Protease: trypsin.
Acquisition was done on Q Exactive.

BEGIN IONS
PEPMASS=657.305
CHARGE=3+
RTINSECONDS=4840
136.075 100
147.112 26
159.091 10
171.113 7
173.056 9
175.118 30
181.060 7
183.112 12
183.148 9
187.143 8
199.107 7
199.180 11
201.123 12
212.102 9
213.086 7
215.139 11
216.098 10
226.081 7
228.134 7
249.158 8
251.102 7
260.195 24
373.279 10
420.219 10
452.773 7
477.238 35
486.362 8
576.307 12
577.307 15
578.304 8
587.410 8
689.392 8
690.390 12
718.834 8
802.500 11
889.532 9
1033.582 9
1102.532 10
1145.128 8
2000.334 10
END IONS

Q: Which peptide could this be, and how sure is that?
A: GDQNEDDYGSSSQTILLK
Chance of being right: 99%
Other contenders: n/a

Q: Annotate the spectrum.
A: 136.075 is imm Y, 147.112 is y1, 173.056 is b2, 187.143 is y3²⁺, 215.139 is int. TI, 216.098 is int. SQ, 260.195 is y2, 373.279 is y3, 486.362 is y4, 587.410 is y5, 802.500 is y7, 889.532 is y8, 1033.582 is y10

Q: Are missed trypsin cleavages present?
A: The peptide contains none.

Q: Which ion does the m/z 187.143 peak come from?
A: What appears at m/z 187.143 is y3²⁺, namely the last 3 residues (LLK), charge 2+.

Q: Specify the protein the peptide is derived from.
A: C1QL (MEDL_22354, A0A8S3RJ79), residues 171 to 188.

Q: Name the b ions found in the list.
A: b2.